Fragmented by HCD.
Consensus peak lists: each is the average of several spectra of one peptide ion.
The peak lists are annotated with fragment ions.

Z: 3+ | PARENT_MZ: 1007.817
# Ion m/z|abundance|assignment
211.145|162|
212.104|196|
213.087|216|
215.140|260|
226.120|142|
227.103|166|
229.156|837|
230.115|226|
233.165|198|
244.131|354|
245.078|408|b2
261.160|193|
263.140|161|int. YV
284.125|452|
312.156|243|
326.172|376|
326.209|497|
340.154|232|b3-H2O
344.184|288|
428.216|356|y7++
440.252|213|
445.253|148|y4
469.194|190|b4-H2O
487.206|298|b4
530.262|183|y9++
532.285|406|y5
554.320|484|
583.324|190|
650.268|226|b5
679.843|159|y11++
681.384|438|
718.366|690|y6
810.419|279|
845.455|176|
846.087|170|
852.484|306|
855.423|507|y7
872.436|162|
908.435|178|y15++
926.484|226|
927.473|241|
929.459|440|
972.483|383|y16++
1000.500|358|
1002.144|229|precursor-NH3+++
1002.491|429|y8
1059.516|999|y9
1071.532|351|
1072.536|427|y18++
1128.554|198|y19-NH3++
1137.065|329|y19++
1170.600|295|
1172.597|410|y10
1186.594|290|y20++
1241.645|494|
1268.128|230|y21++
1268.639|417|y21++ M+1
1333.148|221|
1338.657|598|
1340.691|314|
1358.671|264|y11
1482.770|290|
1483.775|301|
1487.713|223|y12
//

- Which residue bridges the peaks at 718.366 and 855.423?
  The gap is 137.057, which matches histidine (H), residue mass 137.059.

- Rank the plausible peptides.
  EDIEYVESIKNDVEWLGFHWSGNVR - high, 99%

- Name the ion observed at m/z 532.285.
  The annotation at m/z 532.285 is y5, which stands for the last 5 residues (SGNVR), charge 1+.

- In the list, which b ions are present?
  b2, b4 and b5.